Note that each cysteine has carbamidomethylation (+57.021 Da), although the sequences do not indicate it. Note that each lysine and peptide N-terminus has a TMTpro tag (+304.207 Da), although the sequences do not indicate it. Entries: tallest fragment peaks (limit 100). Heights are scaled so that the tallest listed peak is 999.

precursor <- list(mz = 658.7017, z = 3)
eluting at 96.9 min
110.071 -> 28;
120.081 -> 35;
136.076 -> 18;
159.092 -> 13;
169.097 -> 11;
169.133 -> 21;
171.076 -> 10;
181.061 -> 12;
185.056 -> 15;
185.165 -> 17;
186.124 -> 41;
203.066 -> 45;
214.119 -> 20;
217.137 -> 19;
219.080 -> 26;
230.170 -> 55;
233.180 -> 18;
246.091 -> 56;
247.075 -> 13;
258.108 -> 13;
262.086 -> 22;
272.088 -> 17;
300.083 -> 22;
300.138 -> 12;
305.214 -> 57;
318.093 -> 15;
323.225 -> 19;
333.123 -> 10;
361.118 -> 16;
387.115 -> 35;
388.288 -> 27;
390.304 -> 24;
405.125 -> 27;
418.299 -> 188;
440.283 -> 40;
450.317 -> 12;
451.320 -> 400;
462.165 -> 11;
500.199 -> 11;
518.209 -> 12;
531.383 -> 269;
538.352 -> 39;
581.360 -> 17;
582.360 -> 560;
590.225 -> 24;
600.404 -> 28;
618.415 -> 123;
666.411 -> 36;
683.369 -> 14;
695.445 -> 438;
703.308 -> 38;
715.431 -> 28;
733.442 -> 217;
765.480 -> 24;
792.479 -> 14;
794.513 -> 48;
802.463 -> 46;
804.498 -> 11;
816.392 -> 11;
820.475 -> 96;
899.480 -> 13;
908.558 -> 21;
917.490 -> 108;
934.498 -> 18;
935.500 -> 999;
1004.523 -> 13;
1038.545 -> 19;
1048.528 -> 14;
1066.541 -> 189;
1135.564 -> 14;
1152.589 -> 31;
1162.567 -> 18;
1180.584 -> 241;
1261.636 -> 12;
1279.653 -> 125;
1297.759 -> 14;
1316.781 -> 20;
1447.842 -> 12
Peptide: LLSDSDMNVLMK (prob. 99%)
Modifications: only the fixed ones | Elemental formula: C73[13C]14H150N16[15N]4O26S2 | Monoisotopic mass: 1973.0823 Da | Precursor error: +0.5 ppm | Cleavages seen: 11 of 11 | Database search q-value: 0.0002 | Organism: Rattus norvegicus | Precursor neutral mass: 1973.083 Da | Residues whose order the peaks leave open: none
Peaks accounted for: internal SD-H2O (185.056), internal NV-CO (186.124), internal SD (203.066), internal NV (214.119), internal DM-CO (219.080), internal MN (246.091), internal DM (247.075), internal DSD-H2O (300.083), cleaved tag (305.214), internal DSD (318.093), internal DMN (361.118), a1 (390.304), internal SDSD (405.125), b1 (418.299), y1 (451.320), b2 (531.383), y2 (582.360), b3-H2O (600.404), b3 (618.415), y3 (695.445), b4-H2O (715.431), b4 (733.442), a5 (792.479), y4 (794.513), b5-H2O (802.463), b5 (820.475), y5 (908.558), b6-H2O (917.490), b6 (935.500), a7 (1038.545), b7-H2O (1048.528), b7 (1066.541), a8 (1152.589), b8-H2O (1162.567), b8 (1180.584), b9-H2O (1261.636), b9 (1279.653)

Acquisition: The origin of the sample is Rattus norvegicus. Proteins were cut into peptides with trypsin. Acquisition instrument: Q Exactive HF.